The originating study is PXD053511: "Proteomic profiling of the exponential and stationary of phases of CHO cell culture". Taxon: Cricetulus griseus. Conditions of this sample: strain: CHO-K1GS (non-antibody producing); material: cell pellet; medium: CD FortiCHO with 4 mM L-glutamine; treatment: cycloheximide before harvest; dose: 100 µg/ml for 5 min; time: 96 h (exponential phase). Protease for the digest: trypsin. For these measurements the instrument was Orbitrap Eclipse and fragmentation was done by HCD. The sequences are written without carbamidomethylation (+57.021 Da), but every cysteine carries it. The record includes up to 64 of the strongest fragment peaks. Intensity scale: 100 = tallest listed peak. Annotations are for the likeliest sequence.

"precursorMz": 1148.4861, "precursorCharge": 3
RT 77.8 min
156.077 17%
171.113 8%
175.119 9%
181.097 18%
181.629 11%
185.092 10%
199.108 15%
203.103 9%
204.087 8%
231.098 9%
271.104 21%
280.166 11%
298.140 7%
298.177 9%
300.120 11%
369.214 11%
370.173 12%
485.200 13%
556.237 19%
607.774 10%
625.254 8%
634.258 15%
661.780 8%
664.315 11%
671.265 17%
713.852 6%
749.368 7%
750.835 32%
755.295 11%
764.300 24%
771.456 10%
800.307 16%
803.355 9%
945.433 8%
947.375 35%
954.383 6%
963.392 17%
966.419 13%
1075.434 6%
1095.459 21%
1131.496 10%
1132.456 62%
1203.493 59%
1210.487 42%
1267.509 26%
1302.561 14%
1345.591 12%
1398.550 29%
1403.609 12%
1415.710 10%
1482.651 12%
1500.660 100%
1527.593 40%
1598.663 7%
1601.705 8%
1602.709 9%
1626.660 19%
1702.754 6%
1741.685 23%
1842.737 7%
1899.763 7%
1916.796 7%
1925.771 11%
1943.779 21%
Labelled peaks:
* 156.077 = y1
* 171.113 = int. VA
* 181.097 = int. TP-H2O
* 199.108 = int. TP
* 203.103 = a2
* 231.098 = b2
* 271.104 = y2
* 280.166 = int. PTV-H2O
* 298.177 = int. PTV
* 369.214 = int. PTVA
* 370.173 = y3
* 485.200 = y4
* 556.237 = y5
* 625.254 = b11-H2O²⁺
* 634.258 = b11²⁺
* 671.265 = y6
* 750.835 = y14²⁺
* 755.295 = b13-H2O²⁺
* 764.300 = b13²⁺
* 800.307 = y7
* 803.355 = b7
* 947.375 = y8
* 963.392 = b17-H2O²⁺
* 966.419 = b8
* 1075.434 = y9
* 1095.459 = b9
* 1132.456 = y10
* 1203.493 = y11
* 1210.487 = b10
* 1267.509 = b11
* 1302.561 = y12
* 1398.550 = b12
* 1403.609 = y13
* 1482.651 = y14-H2O
* 1500.660 = y14
* 1527.593 = b13
* 1598.663 = y29-NH3²⁺
* 1601.705 = y15
* 1602.709 = y15+i
* 1626.660 = b14
* 1702.754 = y16
* 1741.685 = b15
* 1842.737 = b16
* 1925.771 = b17-H2O
* 1943.779 = b17
Ranked matches:
1. TEDSVRDYEDGMEVDTTPTVAGQFEDADVDH 99%
Calculated monoisotopic mass: 3442.4267 Da
Error: +2.8 ppm
Protein: Methylosome subunit pICln (Clns1a, G3I5E0)
Position in protein: 206-236
Stretches of unproven order: T1-E2, D3-D7